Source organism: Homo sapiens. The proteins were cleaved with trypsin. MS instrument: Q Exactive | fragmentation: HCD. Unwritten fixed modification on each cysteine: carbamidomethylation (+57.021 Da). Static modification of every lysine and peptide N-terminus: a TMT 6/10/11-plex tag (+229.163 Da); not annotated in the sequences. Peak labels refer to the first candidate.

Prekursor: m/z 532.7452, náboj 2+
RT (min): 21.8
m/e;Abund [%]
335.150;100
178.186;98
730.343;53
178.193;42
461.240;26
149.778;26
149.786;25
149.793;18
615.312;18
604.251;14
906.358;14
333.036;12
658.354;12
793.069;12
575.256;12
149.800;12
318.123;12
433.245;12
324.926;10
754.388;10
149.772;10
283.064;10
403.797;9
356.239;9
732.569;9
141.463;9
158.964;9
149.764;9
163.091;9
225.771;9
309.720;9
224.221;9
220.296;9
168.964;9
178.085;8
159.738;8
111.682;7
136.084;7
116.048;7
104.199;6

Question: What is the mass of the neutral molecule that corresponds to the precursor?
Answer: By the relation M = (m/z − 1.00728) × 2, M is 1063.476 Da.

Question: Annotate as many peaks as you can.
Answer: [(335.150, "y2"), (730.343, "b5"), (461.240, "b2"), (615.312, "b4"), (604.251, "y5"), (318.123, "y2-NH3"), (433.245, "a2")]

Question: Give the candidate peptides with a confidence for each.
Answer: ACPGDCR
Confidence in the match: 85%

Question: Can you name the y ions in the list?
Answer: y2 and y5.